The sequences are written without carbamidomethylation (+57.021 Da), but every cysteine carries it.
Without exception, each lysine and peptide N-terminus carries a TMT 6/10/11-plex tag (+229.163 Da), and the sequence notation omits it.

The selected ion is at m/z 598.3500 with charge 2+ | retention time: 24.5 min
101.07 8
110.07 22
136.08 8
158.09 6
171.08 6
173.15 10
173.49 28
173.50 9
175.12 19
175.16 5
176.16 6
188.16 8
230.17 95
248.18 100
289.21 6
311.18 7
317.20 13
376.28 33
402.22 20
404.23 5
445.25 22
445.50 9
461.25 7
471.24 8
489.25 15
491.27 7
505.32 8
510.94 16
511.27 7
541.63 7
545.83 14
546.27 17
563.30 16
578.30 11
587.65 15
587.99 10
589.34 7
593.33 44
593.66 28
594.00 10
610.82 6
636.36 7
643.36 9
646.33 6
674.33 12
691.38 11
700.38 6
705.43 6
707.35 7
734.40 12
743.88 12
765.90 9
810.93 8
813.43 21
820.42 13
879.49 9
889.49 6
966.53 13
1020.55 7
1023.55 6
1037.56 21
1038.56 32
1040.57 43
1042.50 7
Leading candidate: SSSLSEK
Certainty: 90%
Modified residues: only the fixed ones | Molecular formula: C45[13C]8H92N10[15N]2O18 | Theoretical neutral mass: 1194.6862 Da | Precursor mass error: -0.6 ppm | Intensity explained: 22% | Cleavages seen: 5 of 6 | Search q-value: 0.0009 | Protein match: ALMS1 centrosome and basal body associated protein (ALMS1, A0A4X1W1T2) | Observed mass: 1194.685 Da
Annotation: 230.17 is tag ion, 289.21 is a1, 317.20 is b1, 376.28 is y1, 404.23 is b2, 491.27 is b3, 505.32 is y2, 589.34 is precursor-18(2+), 691.38 is b5, 705.43 is y4, 820.42 is b6, 879.49 is y6

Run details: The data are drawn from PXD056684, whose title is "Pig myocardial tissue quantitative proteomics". Derived from Sus scrofa domesticus. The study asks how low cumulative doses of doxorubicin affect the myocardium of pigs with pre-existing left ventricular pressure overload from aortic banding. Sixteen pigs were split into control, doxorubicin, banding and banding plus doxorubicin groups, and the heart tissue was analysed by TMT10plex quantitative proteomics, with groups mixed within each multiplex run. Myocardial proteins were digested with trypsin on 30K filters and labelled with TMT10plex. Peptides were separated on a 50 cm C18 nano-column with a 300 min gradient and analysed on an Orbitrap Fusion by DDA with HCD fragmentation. Recorded for this sample: strain: Large White; material: myocardial tissue. Enzyme: trypsin. Data were collected with HCD fragmentation on Orbitrap Fusion.